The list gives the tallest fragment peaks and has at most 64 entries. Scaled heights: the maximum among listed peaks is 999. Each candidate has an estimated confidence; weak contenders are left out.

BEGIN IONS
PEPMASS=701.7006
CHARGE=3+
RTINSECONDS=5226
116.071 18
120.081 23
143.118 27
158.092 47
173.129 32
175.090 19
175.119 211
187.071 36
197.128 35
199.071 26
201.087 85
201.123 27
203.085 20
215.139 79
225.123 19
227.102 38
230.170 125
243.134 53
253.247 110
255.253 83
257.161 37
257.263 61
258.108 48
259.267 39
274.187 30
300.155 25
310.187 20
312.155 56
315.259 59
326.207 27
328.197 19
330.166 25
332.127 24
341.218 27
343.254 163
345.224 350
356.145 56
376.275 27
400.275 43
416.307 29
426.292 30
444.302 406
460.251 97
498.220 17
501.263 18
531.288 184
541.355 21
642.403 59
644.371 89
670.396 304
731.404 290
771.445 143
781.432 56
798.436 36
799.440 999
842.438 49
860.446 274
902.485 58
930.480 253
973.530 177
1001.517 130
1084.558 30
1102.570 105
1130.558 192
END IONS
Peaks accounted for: 175.119 is y1 +R, 274.187 is y2 +V, 345.224 is y3 +A, 460.251 is y4 +D, 531.288 is y5 +A, 644.371 is y6 +L, 731.404 is y7 +S, 860.446 is y8 +E, 973.530 is y9 +I, 1102.570 is y10 +E, 343.254 is b1 +(tmt)-L, 444.302 is b2 +T, 541.355 is b3 +P, 670.396 is b4 +E, 799.440 is b5 +E, 930.480 is b6 +M, 1001.517 is b7 +A, 1130.558 is b8 +E, 158.092 is y1-NH3, 257.161 is y2-NH3, 328.197 is y3-NH3, 842.438 is y8-H2O, 1084.558 is y10-H2O, 426.292 is b2-H2O, 781.432 is b5-H2O, 315.259 is a1, 416.307 is a2, 642.403 is a4, 771.445 is a5, 902.485 is a6, 173.129 is int. SL-CO, 175.090 is int. MA-CO, 187.071 is int. AD, 201.087 is int. AE, 201.123 is int. SL, 203.085 is int. MA, 215.139 is int. EI-CO, 225.123 is int. EI-H2O, 227.102 is int. PE, 243.134 is int. EI, 258.108 is int. ADA, 300.155 is int. LAD, 312.155 is int. IES-H2O, 330.166 is int. IES, 332.127 is int. EMA, 356.145 is int. PEE, 230.170 is whole tag
ID: (tmt)-LTPEEMAEIESLADAVR
Confidence: 99%
Precursor mass error: +1.5 ppm; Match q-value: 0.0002; Precursor neutral mass: 2102.080 Da

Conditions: The sample under study is from Lathyrus oleraceus subsp. oleraceus. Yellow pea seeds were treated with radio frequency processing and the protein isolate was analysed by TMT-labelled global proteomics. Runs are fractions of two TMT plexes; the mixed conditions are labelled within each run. The peptides result from digestion with trypsin. MS/MS acquired on Q Exactive.